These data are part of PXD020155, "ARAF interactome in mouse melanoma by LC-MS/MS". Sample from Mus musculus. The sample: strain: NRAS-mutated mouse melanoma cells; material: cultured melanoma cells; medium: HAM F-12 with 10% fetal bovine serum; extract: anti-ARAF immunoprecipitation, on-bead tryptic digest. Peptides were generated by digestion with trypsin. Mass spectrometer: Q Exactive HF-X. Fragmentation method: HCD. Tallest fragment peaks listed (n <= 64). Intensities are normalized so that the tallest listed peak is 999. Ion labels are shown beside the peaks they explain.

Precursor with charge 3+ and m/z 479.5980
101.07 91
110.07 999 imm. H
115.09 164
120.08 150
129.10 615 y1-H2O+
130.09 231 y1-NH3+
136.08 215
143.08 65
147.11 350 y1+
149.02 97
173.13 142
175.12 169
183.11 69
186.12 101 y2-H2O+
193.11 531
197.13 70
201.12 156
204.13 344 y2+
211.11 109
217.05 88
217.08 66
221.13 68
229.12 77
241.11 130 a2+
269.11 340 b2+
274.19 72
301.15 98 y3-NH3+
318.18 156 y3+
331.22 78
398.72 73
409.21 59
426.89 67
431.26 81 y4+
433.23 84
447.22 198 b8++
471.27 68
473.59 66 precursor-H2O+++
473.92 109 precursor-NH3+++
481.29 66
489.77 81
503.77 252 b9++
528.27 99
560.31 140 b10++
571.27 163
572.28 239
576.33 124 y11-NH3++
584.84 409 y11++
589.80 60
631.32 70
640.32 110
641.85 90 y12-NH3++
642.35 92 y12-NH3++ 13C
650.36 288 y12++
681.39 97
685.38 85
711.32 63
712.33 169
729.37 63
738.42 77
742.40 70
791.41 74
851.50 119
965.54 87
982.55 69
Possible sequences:
1. HMGPSRNLLLNGK: 99%
Precursor mass error: +0.3 ppm | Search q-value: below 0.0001 | Protein match: Metastasis-associated protein MTA1 (Mta1, Q8K4B0) | Protein positions: 614-626 | Order taken from the database: G3-L8